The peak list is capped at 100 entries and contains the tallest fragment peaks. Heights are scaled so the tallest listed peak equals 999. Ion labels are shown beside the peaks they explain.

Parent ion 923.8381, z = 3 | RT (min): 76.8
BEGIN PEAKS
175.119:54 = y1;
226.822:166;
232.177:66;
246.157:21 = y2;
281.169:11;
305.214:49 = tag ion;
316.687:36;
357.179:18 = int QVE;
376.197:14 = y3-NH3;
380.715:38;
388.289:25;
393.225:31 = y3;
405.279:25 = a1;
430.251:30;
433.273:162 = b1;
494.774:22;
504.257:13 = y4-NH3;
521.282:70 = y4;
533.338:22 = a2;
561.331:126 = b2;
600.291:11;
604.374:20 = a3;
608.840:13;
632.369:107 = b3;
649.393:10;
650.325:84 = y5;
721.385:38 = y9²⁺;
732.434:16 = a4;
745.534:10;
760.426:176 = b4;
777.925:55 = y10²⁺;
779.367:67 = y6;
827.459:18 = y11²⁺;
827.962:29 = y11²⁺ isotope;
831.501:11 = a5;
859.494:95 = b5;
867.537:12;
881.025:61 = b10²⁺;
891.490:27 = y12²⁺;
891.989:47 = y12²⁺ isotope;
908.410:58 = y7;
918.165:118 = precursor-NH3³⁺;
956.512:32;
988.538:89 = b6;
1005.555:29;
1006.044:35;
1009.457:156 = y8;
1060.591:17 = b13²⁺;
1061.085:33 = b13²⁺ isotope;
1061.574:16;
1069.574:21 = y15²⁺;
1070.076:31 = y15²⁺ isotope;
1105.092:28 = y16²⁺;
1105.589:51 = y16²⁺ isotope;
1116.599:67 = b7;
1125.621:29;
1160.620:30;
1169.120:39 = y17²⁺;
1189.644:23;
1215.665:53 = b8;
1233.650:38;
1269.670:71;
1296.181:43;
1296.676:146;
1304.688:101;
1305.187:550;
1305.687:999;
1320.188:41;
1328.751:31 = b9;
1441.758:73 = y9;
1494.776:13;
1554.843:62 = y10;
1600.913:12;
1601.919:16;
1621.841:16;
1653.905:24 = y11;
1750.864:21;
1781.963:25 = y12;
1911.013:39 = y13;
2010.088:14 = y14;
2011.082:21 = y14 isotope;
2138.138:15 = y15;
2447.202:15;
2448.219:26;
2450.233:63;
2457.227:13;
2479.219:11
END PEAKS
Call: (+304.21)-QQAQVEQVLK(+304.21)TEEEQFAR, 0.99
Modifications: a TMTpro tag on the N-terminus and a TMTpro tag on K10
Molecular formula: C108[13C]14H199N29[15N]4O39
Calculated monoisotopic mass: 2768.4954 Da
Precursor error: -1.1 ppm
Share of listed intensity explained: 47%
Bond coverage: 17 of 17

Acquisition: The proteins were cleaved with trypsin. The data come from Orbitrap Fusion Lumos.